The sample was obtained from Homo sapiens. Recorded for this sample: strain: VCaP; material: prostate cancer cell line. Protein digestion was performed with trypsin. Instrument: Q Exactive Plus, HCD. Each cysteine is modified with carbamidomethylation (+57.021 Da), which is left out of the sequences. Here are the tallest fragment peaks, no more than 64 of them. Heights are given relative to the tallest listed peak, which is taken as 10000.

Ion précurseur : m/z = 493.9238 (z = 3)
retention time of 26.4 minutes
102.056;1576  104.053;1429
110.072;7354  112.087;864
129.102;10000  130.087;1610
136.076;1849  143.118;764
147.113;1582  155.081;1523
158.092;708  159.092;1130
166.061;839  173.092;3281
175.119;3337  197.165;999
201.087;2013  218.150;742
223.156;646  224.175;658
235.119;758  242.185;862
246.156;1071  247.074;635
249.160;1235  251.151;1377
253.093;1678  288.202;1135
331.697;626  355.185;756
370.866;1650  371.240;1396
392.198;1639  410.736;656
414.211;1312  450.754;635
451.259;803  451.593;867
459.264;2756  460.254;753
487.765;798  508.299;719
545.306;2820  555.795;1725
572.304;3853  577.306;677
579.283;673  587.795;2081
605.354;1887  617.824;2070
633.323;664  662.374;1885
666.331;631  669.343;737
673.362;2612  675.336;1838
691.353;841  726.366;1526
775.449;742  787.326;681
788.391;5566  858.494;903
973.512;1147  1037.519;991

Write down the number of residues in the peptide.
Peptide length = 12 residues.

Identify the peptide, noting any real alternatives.
* KLHDM[+15.9949]LGPHM[+15.9949]LR | 0.99

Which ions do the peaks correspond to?
104.053 is imm M | 110.072 is imm H | 112.087 is imm R-NH3 | 158.092 is y_1-NH3 | 175.119 is y_1 | 224.175 is b_2-H2O | 242.185 is b_2 | 288.202 is y_2 | 371.240 is y_3-CH4SO | 508.299 is y_4-CH4SO | 572.304 is y_4 | 577.306 is b_5-CH4SO | 605.354 is y_5-CH4SO | 662.374 is y_6-CH4SO | 669.343 is y_5 | 726.366 is y_6 | 1037.519 is y_9-CH4SO

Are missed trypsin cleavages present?
1 (after K1).

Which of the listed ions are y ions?
y1, y2, y4, y5 and y6.